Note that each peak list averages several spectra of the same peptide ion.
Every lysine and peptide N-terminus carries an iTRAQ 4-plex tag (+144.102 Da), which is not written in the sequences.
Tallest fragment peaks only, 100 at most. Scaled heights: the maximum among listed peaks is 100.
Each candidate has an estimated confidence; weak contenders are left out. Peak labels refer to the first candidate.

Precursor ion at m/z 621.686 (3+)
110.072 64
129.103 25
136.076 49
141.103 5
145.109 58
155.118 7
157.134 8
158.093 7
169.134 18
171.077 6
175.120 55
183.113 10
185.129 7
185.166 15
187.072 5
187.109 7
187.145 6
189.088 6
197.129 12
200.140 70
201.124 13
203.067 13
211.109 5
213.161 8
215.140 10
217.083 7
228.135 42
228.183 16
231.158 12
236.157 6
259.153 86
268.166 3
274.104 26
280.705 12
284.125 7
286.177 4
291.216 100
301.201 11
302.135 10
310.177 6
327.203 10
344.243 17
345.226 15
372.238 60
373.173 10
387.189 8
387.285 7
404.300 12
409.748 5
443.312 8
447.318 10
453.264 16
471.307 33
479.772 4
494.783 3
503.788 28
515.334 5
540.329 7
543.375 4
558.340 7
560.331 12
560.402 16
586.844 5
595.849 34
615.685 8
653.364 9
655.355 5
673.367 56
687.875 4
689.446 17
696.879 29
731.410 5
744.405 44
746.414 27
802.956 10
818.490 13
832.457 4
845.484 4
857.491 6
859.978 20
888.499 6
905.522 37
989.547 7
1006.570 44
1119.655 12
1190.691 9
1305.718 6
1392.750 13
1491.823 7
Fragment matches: y(1) at 175.120, y(2) at 447.318, y(3) at 560.402, y(3)++ at 280.705, y(4) at 689.446, y(4)++ at 345.226, y(5) at 818.490, y(5)++ at 409.748, y(6) at 905.522, y(6)++ at 453.264, y(7) at 1006.570, y(7)++ at 503.788, y(8) at 1119.655, y(8)++ at 560.331, y(9) at 1190.691, y(9)++ at 595.849, y(10) at 1305.718, y(10)++ at 653.364, y(11) at 1392.750, y(11)++ at 696.879, y(12) at 1491.823, y(12)++ at 746.414, y(13)++ at 802.956, b(1) at 259.153, b(2) at 372.238, b(3) at 471.307, b(4) at 558.340, b(5) at 673.367, b(6) at 744.405, b(7) at 857.491, y(1)-NH3 at 158.093, y(3)-NH3 at 543.375, y(6)-NH3 at 888.499, y(7)-NH3 at 989.547, y(7)-H2O++ at 494.783, y(9)-H2O++ at 586.844, y(11)-H2O++ at 687.875, b(4)-H2O at 540.329, b(5)-H2O at 655.355, a(1) at 231.158, a(2) at 344.243, a(3) at 443.312, precursor-H2O+++ at 615.685, int. AL-CO at 157.134, int. TS-H2O at 171.077, int. AL at 185.129, int. IV-CO at 185.166, int. DA at 187.072, int. VS at 187.109, int. LT-CO at 187.145, int. TS at 189.088, int. LT-H2O at 197.129, int. SD at 203.067, int. IV at 213.161, int. LT at 215.140, int. SE at 217.083, int. ALT-H2O at 268.166, int. SDA at 274.104, int. VSD-H2O at 284.125, int. ALT at 286.177, int. VSD at 302.135, int. VSDA at 373.173, int. SDAL at 387.189, int. EIK at 515.334, cleaved tag at 145.109
ID: NIVSDALTSEEIKR (99%)
Elemental formula: C74[13C]6H139N21[15N]2O27; Calculated monoisotopic mass: 1862.0353 Da; Source protein: High molecular weight rhoptry protein 2 (RhopH2, C0H571); Taxon: Plasmodium falciparum; Stretches of unproven order: none

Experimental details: Source organism: Plasmodium falciparum. The fragmentation method was HCD.